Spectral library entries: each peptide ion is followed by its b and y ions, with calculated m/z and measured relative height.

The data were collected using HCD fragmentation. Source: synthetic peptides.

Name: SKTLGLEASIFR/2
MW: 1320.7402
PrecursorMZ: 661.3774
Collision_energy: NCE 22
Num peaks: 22
175.119 8 y1
216.134 100 b2
317.182 29 b3
322.187 9 y2
430.266 42 b4
435.271 6 y3
487.287 12 b5
522.303 15 y4
553.814 5 y10^2+
593.341 27 y5
600.372 26 b6
617.861 8 y11^2+
722.383 43 y6
729.414 15 b7
800.451 9 b8
835.467 19 y7
887.483 2 b9
892.489 75 y8
1000.567 4 b10
1005.573 35 y9
1106.620 78 y10
1147.636 4 b11

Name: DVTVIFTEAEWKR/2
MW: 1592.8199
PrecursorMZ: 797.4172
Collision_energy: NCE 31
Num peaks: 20
175.119 11 y1
215.103 18 b2
303.214 2 y2
316.150 37 b3
415.219 28 b4
460.235 3 y7^2+
489.293 8 y3
528.303 7 b5
533.769 8 y8^2+
590.311 15 y9^2+
618.336 5 y4
639.846 6 y10^2+
689.373 16 y5
690.370 16 y11^2+
818.416 16 y6
919.463 46 y7
1066.532 100 y8
1179.616 67 y9
1278.684 16 y10
1379.732 10 y11

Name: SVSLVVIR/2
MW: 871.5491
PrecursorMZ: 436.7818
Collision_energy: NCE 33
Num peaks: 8
175.119 13 y1
187.108 17 b2
274.140 4 b3
288.203 5 y2
387.271 15 y3
486.340 29 y4
599.424 12 y5
686.456 100 y6

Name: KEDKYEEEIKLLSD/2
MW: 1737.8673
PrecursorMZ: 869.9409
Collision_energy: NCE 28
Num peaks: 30
221.077 10 y2
258.145 3 b2
334.161 6 y3
373.172 12 b3
447.245 6 y4
501.267 13 b4
526.233 2 b8^2+
575.340 16 y5
582.775 5 b9^2+
646.822 26 b10^2+
664.330 7 b5
683.859 2 y11^2+
688.424 6 y6
703.364 80 b11^2+
741.372 5 y12^2+
759.906 100 b12^2+
793.373 9 b6
803.422 36 b13^2+
805.893 5 y13^2+
817.467 4 y7
922.415 7 b7
946.509 4 y8
1051.458 12 b8
1075.552 5 y9
1164.542 27 b9
1238.615 4 y10
1292.637 8 b10
1366.710 3 y11
1405.721 3 b11
1481.737 1 y12

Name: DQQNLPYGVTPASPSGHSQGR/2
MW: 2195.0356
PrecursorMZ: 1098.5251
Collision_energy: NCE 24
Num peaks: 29
175.119 4 y1
232.140 2 y2
244.093 6 b2
360.199 4 y3
486.194 4 b4
599.278 6 b5
641.311 100 y6
696.331 6 b6
728.343 17 y7
799.390 3 y16^2+
825.396 9 y8
859.394 6 b7
912.428 20 y9
916.416 4 b8
983.465 4 y10
1015.484 5 b9
1041.012 2 y20^2+
1080.518 30 y11
1116.532 6 b10
1181.566 9 y12
1280.634 8 y13
1284.622 5 b12
1337.656 9 y14
1371.654 3 b13
1468.707 7 b14
1500.719 5 y15
1555.739 16 b15
1597.772 7 y16
1710.856 3 y17

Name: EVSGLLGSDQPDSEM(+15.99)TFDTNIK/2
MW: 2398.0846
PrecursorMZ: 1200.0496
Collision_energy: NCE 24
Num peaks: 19
373.172 12 b4
374.240 12 y3
475.287 17 y4
486.256 21 b5
590.314 22 y5
599.340 21 b6
656.361 13 b7
900.883 10 y16^2+
957.425 45 y17^2+
986.479 18 b10
1042.478 22 y19^2+
1083.532 10 b11
1085.994 65 y20^2+
1413.620 100 y12
1541.679 19 y13
1656.706 17 y14
1743.738 14 y15
1800.759 62 y16
1913.843 19 y17

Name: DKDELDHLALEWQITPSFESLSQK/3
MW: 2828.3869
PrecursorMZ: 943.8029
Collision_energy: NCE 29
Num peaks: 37
147.113 3 y1
244.129 3 b2
275.171 2 y2
359.156 3 b3
362.203 11 y3
427.188 4 b7^2+
475.287 6 y4
483.730 2 b8^2+
488.199 1 b4
511.761 17 y9^2+
519.249 7 b9^2+
562.320 14 y5
575.791 4 b10^2+
601.283 4 b5
640.312 16 b11^2+
691.362 10 y6
716.310 5 b6
733.352 17 b12^2+
797.381 30 b13^2+
838.430 10 y7
840.417 5 y14^2+
853.369 7 b7
853.923 9 b14^2+
904.447 6 b15^2+
925.463 19 y8
966.453 10 b8
1022.515 100 y9
1037.490 19 b9
1123.563 52 y10
1134.545 1 b19^2+
1150.574 16 b10
1236.647 26 y11
1279.616 24 b11
1364.706 6 y12
1465.696 9 b12
1550.785 2 y13
1593.754 5 b13

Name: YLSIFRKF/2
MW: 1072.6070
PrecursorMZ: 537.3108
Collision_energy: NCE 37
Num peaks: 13
166.086 23 y1
277.155 10 b2
294.181 5 y2
355.721 2 y5^2+
364.187 4 b3
399.237 3 y6^2+
450.282 4 y3
455.779 2 y7^2+
597.351 20 y4
710.435 12 y5
780.440 5 b6
797.467 100 y6
910.551 15 y7

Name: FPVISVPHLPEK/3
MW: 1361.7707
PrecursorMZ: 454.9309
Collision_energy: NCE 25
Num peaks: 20
147.113 22 y1
245.128 43 b2
344.197 13 b3
360.706 61 y6^2+
373.208 48 y3
410.240 9 y7^2+
439.250 22 b8^2+
453.756 26 y8^2+
486.292 26 y4
495.792 9 b9^2+
510.298 91 y9^2+
544.313 13 b5
559.832 65 y10^2+
608.358 70 y11^2+
623.351 13 y5
643.381 4 b6
720.404 100 y6
819.472 9 y7
906.504 65 y8
1019.588 26 y9

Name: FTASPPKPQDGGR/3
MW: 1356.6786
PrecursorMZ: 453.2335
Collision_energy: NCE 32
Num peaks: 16
175.119 2 y1
249.123 10 b2
289.162 16 y3
315.154 5 y6^2+
379.201 5 y7^2+
404.189 2 y4
427.728 17 y8^2+
476.254 100 y9^2+
519.770 13 y10^2+
532.247 2 y5
555.289 6 y11^2+
605.812 5 y12^2+
629.300 43 y6
757.395 7 y7
854.448 30 y8
951.501 4 y9

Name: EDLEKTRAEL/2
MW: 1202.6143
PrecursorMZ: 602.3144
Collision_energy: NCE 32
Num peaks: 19
132.102 9 y1
245.077 59 b2
358.161 17 b3
359.216 11 y6^2+
423.738 17 y7^2+
436.727 4 b7^2+
472.246 7 b8^2+
480.280 59 y8^2+
487.203 7 b4
488.283 17 y4
536.767 46 b9^2+
537.793 35 y9^2+
589.330 80 y5
717.425 100 y6
846.468 85 y7
872.447 2 b7
959.552 24 y8
1072.527 4 b9
1074.579 4 y9

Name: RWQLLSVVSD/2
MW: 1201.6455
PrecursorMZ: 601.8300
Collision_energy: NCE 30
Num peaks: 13
134.045 11 y1
221.077 95 y2
320.145 14 y3
349.211 5 b5^2+
392.727 11 b6^2+
442.261 2 b7^2+
471.246 6 b3
535.311 11 b9^2+
584.330 9 b4
697.414 22 b5
784.446 31 b6
883.515 100 b7
982.583 78 b8